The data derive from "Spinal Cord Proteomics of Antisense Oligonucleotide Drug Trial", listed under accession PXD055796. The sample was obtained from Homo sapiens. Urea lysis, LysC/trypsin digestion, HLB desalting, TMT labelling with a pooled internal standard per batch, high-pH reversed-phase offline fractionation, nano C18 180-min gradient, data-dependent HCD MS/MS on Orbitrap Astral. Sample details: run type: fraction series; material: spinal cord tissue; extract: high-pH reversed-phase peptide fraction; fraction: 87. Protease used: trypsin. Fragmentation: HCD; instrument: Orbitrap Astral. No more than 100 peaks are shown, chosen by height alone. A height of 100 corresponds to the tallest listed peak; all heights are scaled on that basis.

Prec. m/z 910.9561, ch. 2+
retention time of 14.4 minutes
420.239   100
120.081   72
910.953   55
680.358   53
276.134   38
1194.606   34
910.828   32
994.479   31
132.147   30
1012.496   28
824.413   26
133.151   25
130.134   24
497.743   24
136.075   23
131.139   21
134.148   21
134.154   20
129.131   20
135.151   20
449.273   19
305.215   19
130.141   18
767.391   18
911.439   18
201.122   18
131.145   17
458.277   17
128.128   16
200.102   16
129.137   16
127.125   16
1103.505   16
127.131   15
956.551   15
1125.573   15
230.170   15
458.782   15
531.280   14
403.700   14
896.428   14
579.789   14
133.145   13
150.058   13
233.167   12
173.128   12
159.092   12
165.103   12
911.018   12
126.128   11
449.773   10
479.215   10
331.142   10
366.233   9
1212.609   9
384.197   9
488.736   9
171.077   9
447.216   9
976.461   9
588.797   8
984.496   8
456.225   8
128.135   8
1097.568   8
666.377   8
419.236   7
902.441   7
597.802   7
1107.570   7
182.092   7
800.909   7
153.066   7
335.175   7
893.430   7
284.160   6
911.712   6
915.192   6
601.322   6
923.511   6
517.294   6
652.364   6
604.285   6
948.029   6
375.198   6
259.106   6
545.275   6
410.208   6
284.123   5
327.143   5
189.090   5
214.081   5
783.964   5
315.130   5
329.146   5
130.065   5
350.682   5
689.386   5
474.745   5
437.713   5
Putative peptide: (tmtpro)-DPYSGSTISLFQAM
Chance of being right: 99%
Modified residues: a TMTpro tag on the N-terminus; Theoretical neutral mass: 1819.8987 Da; Precursor mass error: -0.6 ppm; Bonds covered: 9 of 13; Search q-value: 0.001; Peptide ends: one end was not made by the enzyme
Peak assignments:
- y1, 150.058
- b1, 420.239
- b2, 517.294
- b3, 680.358
- b4, 767.391
- b5, 824.413
- b7, 1012.496
- b8, 1125.573
- b9, 1212.609
- y3-H2O, 331.142
- b6-H2O, 893.430
- b7-H2O, 994.479
- b8-H2O, 1107.570
- b9-H2O, 1194.606
- a3, 652.364
- a7, 984.496
- p-NH3++, 902.441
- p++, 910.953
- int(IS-CO), 173.128
- int(QA), 200.102
- int(IS), 201.122
- int(FQ), 276.134
- immonium F, 120.081
- immonium Y, 136.075
- cleaved tag, 305.215
- tag reporter, 126.128
- tag reporter, 127.125
- tag reporter, 127.131
- tag reporter, 128.128
- tag reporter, 128.135
- tag reporter, 129.131
- tag reporter, 129.137
- tag reporter, 130.134
- tag reporter, 130.141
- tag reporter, 131.139
- tag reporter, 131.145
- tag reporter, 132.147
- tag reporter, 133.145
- tag reporter, 133.151
- tag reporter, 134.148
- tag reporter, 134.154
- tag reporter, 135.151